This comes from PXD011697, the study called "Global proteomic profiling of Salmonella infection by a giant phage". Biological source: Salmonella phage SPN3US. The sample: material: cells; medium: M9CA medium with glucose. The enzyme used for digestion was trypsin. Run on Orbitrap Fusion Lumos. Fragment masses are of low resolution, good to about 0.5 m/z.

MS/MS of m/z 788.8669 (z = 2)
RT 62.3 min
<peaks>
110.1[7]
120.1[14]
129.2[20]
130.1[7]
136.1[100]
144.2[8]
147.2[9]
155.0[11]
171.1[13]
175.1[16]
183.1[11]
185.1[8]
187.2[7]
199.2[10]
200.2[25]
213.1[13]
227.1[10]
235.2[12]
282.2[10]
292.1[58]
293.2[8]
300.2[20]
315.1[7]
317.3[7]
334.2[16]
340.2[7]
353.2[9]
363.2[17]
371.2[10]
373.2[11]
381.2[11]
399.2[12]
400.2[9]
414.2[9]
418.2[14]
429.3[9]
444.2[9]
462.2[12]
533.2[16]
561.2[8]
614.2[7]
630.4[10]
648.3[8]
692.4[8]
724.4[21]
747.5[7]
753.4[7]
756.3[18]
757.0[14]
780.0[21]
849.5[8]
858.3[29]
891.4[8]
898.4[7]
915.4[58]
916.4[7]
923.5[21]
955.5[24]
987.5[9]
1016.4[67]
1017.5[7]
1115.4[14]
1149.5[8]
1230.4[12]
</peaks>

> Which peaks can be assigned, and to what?
F immonium: 120.1
b2: 129.2
y1: 175.1
b3: 200.2
y3: 418.2
b5-H2O: 444.2
b5: 462.2
y4: 533.2
b6: 561.2
y5: 648.3
parent-H2O++: 780.0
y7: 858.3
y8-NH3: 898.4
y8: 915.4
y8 M+1: 916.4
y9: 1016.4
y9 M+1: 1017.5
y10: 1115.4
y11: 1230.4

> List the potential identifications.
1. GAAFDVTGPLDDNER [99%]

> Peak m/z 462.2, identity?
Identity of m/z 462.2: b5 - the first 5 residues (GAAFD), charge 1+.

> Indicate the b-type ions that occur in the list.
b2, b3, b5 and b6.